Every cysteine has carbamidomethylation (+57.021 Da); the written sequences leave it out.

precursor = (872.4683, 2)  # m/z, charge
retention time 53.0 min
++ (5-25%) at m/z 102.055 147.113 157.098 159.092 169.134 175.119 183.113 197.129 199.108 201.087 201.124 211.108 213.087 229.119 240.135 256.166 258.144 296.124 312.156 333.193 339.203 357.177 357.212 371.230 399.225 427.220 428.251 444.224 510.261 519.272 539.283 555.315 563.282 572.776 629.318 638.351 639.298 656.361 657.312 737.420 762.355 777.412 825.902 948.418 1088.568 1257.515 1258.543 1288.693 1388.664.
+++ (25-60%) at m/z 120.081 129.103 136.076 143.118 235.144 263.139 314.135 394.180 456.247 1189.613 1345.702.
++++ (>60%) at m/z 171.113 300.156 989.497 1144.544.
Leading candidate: VAEVGVTVPDTITEWK
Chance of being right: 99%
Modified residues: none | Calculated mass: 1742.9091 Da | Precursor error: +7.4 ppm | Share of listed intensity explained: 65%
Fragment ions:
147.113 y1
333.193 y2
563.282 y4
777.412 y6
989.497 y8
1088.568 y9
1189.613 y10
1345.702 y12
171.113 b2
300.156 b3
399.225 b4
456.247 b5
555.315 b6
656.361 b7
129.103 y1-18
444.224 y3-18
638.351 b7-18
737.420 b8-18
143.118 a2
371.230 a4
428.251 a5
157.098 VG internal
169.134 VP-28 internal
183.113 VT-18 internal
197.129 VP internal
201.087 AE internal
201.124 VT internal
211.108 EV-18 internal
213.087 PD internal
229.119 EV internal
240.135 GVT-18 internal
256.166 VGV internal
258.144 GVT internal
296.124 PDT-18 internal
312.156 VPD internal
314.135 PDT internal
357.177 AEVG internal
357.212 VGVT internal
427.220 PDTI internal
657.312 PDTITE internal
102.055 imm. E
159.092 imm. W

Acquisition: The origin of the sample is Homo sapiens. Recorded for this sample: material: plasma; extract: strong anion exchange eluate, 1.6 M NaCl, chondroitinase ABC; method: Q Exactive, HCD. MS/MS fragmentation: HCD.